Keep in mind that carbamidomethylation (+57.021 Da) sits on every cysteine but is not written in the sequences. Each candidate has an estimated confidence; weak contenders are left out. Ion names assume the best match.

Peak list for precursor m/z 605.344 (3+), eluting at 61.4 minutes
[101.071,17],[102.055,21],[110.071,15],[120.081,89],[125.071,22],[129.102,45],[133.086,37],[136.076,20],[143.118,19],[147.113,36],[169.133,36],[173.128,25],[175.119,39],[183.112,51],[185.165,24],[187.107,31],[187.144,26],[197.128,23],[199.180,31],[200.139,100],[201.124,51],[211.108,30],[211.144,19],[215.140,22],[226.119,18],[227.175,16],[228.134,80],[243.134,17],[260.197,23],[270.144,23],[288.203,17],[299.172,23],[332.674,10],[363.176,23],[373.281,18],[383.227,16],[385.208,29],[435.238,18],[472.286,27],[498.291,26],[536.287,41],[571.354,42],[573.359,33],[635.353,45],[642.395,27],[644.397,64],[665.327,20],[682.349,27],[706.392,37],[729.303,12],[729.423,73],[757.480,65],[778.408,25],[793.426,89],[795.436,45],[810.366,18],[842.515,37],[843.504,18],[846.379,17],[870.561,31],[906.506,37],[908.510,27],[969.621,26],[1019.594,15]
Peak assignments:
a2: 200.139
y7: 793.426
b2: 228.134
y7-64: 729.423
b8: 795.436
y5: 635.353
y5-64: 571.354
y4: 536.287
y1: 175.119
y6: 706.392
y8: 906.506
b2-17: 211.108
y4-64: 472.286
b7: 682.349
y6-64: 642.395
b8-17: 778.408
b3: 299.172
int(PTA): 270.144
b7-17: 665.327
y3: 435.238
y2: 288.203
int(PTAL): 383.227
y9: 1019.594
Peptide: NLANPTALLLSAVTM[Oxidation]LR 99%
Mods: oxidation on M15
Calculated monoisotopic mass: 1813.0132 Da
Intensity explained: 43%
Observed mass: 1813.010 Da
Residues the ladder does not order: N1-L2, N4-A7

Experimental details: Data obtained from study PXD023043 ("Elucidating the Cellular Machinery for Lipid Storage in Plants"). Sampled organism(s): Nicotiana benthamiana. The enzyme used for digestion was trypsin. MS used: Q Exactive.